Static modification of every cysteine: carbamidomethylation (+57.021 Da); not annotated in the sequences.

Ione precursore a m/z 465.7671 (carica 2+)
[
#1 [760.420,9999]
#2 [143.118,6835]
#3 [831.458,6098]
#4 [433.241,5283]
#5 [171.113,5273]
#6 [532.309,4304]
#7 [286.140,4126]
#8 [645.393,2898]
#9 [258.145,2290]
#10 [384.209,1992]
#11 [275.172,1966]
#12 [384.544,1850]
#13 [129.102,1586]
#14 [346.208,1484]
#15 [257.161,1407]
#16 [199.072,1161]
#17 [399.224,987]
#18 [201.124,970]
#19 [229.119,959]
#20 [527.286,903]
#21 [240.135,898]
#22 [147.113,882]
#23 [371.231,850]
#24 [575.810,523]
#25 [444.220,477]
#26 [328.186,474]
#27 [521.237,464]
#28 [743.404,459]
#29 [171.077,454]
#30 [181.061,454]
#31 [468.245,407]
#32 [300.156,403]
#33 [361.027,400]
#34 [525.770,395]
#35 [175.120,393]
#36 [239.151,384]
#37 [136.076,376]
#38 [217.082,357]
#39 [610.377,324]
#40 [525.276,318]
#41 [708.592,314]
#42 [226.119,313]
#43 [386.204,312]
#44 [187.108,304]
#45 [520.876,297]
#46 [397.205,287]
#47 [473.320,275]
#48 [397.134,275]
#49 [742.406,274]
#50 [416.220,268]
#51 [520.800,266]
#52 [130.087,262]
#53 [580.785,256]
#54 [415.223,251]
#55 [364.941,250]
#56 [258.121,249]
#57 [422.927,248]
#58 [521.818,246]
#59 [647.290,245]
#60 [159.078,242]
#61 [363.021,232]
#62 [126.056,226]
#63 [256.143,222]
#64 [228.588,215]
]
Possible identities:
  VADLVSAQK: near certain
Elemental formula: C40H71N11O14 | Bonds covered: 8 of 8 | Protein match: Baculoviral IAP repeat-containing protein 8 (BIRC8, Q96P09) | Protein's organism: Homo sapiens | Precursor neutral mass: 929.520 Da
Assignments: y1-H2O at 129.102; y1-NH3 at 130.087; a2 at 143.118; y1 at 147.113; internal SA at 159.078; b2 at 171.113; internal VS at 187.108; internal DL-CO at 201.124; internal DL at 229.119; y2-H2O at 257.161; a3 at 258.145; y2 at 275.172; b3 at 286.140; internal ADL at 300.156; internal DLV at 328.186; y3 at 346.208; a4 at 371.231; internal VSAQ at 386.204; b4 at 399.224; y4 at 433.241; y5 at 532.309; y6 at 645.393; y7-H2O at 742.406; y7 at 760.420; y8 at 831.458

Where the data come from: Species sampled: Homo sapiens. MS/MS fragmentation: HCD.